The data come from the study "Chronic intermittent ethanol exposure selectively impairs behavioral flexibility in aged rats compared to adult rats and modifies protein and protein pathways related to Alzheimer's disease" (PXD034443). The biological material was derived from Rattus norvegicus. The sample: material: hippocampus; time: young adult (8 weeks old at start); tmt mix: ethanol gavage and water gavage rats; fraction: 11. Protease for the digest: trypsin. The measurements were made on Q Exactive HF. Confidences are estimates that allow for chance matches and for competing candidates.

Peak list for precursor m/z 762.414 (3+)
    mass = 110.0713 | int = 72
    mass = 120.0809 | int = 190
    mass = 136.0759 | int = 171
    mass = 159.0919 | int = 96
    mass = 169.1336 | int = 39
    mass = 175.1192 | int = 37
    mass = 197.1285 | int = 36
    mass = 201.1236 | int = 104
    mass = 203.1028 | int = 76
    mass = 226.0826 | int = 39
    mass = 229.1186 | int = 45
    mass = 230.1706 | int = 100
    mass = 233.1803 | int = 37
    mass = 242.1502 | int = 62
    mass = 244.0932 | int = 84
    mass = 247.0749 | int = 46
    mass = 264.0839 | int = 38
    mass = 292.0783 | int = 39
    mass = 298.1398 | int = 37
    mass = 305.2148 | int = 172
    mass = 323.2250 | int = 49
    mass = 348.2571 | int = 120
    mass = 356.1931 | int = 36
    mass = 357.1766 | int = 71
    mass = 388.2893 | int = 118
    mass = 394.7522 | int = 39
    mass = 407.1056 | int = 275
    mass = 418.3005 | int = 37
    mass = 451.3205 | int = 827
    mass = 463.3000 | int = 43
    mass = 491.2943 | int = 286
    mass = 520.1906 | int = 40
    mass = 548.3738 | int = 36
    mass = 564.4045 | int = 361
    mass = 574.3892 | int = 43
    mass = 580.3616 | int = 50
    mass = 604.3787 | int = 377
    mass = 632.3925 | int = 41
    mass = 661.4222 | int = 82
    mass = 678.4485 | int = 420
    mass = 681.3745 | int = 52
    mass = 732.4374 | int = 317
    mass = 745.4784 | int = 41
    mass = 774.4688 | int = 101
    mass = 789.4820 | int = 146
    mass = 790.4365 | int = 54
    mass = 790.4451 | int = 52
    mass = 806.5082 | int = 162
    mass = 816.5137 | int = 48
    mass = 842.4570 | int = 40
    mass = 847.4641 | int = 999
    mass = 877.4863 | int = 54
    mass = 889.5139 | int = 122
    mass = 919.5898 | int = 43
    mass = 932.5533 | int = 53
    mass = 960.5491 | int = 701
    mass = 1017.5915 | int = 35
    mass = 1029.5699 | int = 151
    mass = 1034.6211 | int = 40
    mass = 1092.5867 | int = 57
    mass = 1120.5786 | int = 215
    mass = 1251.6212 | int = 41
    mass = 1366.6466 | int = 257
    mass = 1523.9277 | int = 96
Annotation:
m/z 451.3205: y1 +K[+304.2071]
m/z 564.4045: y2 +L
m/z 678.4485: y3 +N
m/z 806.5082: y4 +Q
m/z 919.5898: y5 +L
m/z 1034.6211: y6 +D
m/z 491.2943: b1 +[+304.2071]-W
m/z 604.3787: b2 +I
m/z 732.4374: b3 +Q
m/z 847.4641: b4 +D
m/z 960.5491: b5 +L
m/z 1120.5786: b6 +C[+57.0215]
m/z 1251.6212: b7 +M
m/z 1366.6466: b8 +D
m/z 661.4222: y3-NH3
m/z 789.4820: y4-NH3
m/z 1017.5915: y6-NH3
m/z 463.3000: a1
m/z 932.5533: a5
m/z 1092.5867: a6
m/z 201.1236: int. DL-CO
m/z 229.1186: int. DL
m/z 242.1502: int. IQ
m/z 244.0932: int. QD
m/z 247.0749: int. MD
m/z 264.0839: int. C[+57.0215]M-CO
m/z 292.0783: int. C[+57.0215]M
m/z 356.1931: int. LQN
m/z 357.1766: int. IQD
m/z 407.1056: int. C[+57.0215]MD
m/z 520.1906: int. DLC[+57.0215]M
m/z 159.0919: immonium W
m/z 305.2148: whole tag
ID: [+304.2071]-WIQDLC[+57.0215]MDLQNLK[+304.2071] (0.99)
Modifications: a TMTpro tag on the N-terminus, carbamidomethylation on C6 and a TMTpro tag on K13
Chemical formula: C89[13C]14H167N21[15N]4O28S2
Monoisotopic mass: 2284.2205 Da
Protein's organism: Rattus norvegicus
Precursor neutral mass: 2284.220 Da
Specificity: one end was not made by the enzyme
Residues the ladder does not order: none